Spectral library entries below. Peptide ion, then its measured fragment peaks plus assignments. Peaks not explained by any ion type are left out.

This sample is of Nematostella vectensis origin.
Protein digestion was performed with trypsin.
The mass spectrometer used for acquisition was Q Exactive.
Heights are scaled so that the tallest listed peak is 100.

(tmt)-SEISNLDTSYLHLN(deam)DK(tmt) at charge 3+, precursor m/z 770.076
peak 102.055 4 immonium E / peak 110.071 100 immonium H / peak 136.075 48 immonium Y / peak 223.154 13 internal LH-CO / peak 229.117 3 internal LD
peak 230.169 52 tag ion / peak 251.149 18 internal LH / peak 289.205 3 a1 / peak 317.201 4 b1 / peak 376.274 42 y1
peak 446.242 11 b2 / peak 491.301 35 y2 / peak 559.326 16 b3 / peak 589.299 5 y3-NH3 / peak 606.326 55 y3
peak 646.356 8 b4 / peak 719.410 41 y4 / peak 760.401 29 b5 / peak 764.392 7 p-NH3^3 / peak 856.468 40 y5
peak 873.481 12 b6 / peak 969.548 9 y6 / peak 988.511 19 b7 / peak 1071.540 4 b8-H2O / peak 1089.552 6 b8
peak 1158.579 26 b9-H2O / peak 1176.592 12 b9 / peak 1311.653 4 a10 / peak 1339.655 9 b10 / peak 1452.733 11 b11
peak 1589.790 4 b12 / peak 1732.849 4 y13-NH3 / peak 1932.932 6 b15
Match probability: 99%

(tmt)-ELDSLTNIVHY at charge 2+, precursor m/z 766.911
peak 102.055 12 immonium E / peak 110.071 100 immonium H / peak 136.075 21 immonium Y / peak 216.097 3 internal TN / peak 230.169 26 tag ion
peak 237.133 11 internal VH / peak 301.128 12 y2-H2O / peak 319.139 40 y2 / peak 359.211 6 b1 / peak 472.294 3 b2
peak 587.321 15 b3 / peak 674.353 17 b4 / peak 787.436 21 b5 / peak 870.472 11 b6-H2O / peak 888.483 14 b6
peak 946.489 3 y8 / peak 974.525 6 a7 / peak 984.520 9 b7-H2O / peak 1002.526 37 b7 / peak 1087.612 4 a8
peak 1115.609 20 b8 / peak 1214.676 11 b9
Match probability: 99%

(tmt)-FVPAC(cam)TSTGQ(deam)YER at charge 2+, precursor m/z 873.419
peak 112.087 5 immonium R-NH3 / peak 133.042 6 immonium C(cam) / peak 136.075 11 immonium Y / peak 158.092 5 y1-NH3 / peak 169.096 5 internal PA
peak 175.118 37 y1 / peak 230.169 85 tag ion / peak 287.133 3 y2-NH3 / peak 293.112 3 internal Q(deam)Y / peak 329.126 5 internal PAC(cam)
peak 349.242 31 a1 / peak 377.237 100 b1 / peak 448.310 26 a2 / peak 450.196 4 y3-NH3 / peak 467.223 11 y3
peak 476.305 58 b2 / peak 644.395 5 b4 / peak 653.287 3 y5 / peak 804.424 3 b5 / peak 841.360 5 y7
peak 942.411 5 y8 / peak 992.503 3 b7 / peak 1102.444 6 y9 / peak 1173.473 6 y10 / peak 1252.521 4 y11-H2O
peak 1270.531 84 y11 / peak 1279.611 6 b10 / peak 1369.600 16 y12
Match probability: 98%

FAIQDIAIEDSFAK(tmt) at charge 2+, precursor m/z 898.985
peak 101.071 18 immonium Q / peak 120.080 44 immonium F / peak 157.133 12 internal AI-CO / peak 185.128 18 internal AI / peak 191.117 29 a2
peak 201.122 6 internal DI-CO / peak 219.112 90 b2 / peak 229.117 11 internal DI / peak 230.169 47 tag ion / peak 242.149 36 internal IQ
peak 244.092 56 internal QD / peak 300.154 19 internal DIA / peak 332.195 33 b3 / peak 357.175 80 internal IQD / peak 376.274 80 y1
peak 413.237 5 internal DIAI / peak 428.212 35 internal AIQD / peak 447.311 69 y2 / peak 460.253 8 b4 / peak 547.285 5 a5
peak 557.270 9 b5-H2O / peak 575.279 28 b5 / peak 594.378 36 y3 / peak 681.410 99 y4 / peak 796.436 58 y5
peak 907.468 16 y6-H2O / peak 925.478 98 y6 / peak 1038.562 71 y7 / peak 1091.588 7 y8-H2O / peak 1109.599 100 y8
peak 1222.683 22 y9 / peak 1337.709 23 y10
Match probability: 99%

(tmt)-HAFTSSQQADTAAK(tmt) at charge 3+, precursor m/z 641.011
peak 101.071 48 immonium Q / peak 120.081 13 immonium F / peak 157.060 5 internal SS-H2O / peak 171.076 7 internal TS-H2O / peak 175.071 6 internal SS
peak 189.086 5 internal TS / peak 198.087 5 internal SQ-H2O / peak 200.102 6 internal QA / peak 216.097 17 internal SQ / peak 230.169 48 tag ion
peak 257.123 8 internal QQ / peak 270.107 6 internal ADT-H2O / peak 288.118 5 internal ADT / peak 315.128 4 internal QAD / peak 339.233 5 a1
peak 367.228 31 b1 / peak 376.274 63 y1 / peak 438.265 41 b2 / peak 447.311 100 y2 / peak 518.348 56 y3
peak 557.337 19 a3 / peak 585.333 52 b3 / peak 619.395 46 y4 / peak 658.385 5 a4 / peak 668.369 30 b4-H2O
peak 686.379 51 b4 / peak 716.412 12 y5-H2O / peak 734.422 54 y5 / peak 745.417 6 a5 / peak 755.401 32 b5-H2O
peak 773.411 30 b5 / peak 787.448 7 y6-H2O / peak 805.458 32 y6 / peak 832.449 8 a6 / peak 842.432 30 b6-H2O
peak 860.443 17 b6 / peak 915.505 6 y7-H2O / peak 916.492 5 y7-NH3 / peak 933.516 7 y7 / peak 960.506 7 a7
peak 970.491 24 b7-H2O / peak 988.501 35 b7 / peak 1099.535 6 b8-NH3 / peak 1116.560 17 b8 / peak 1187.594 5 b9
Match probability: 99%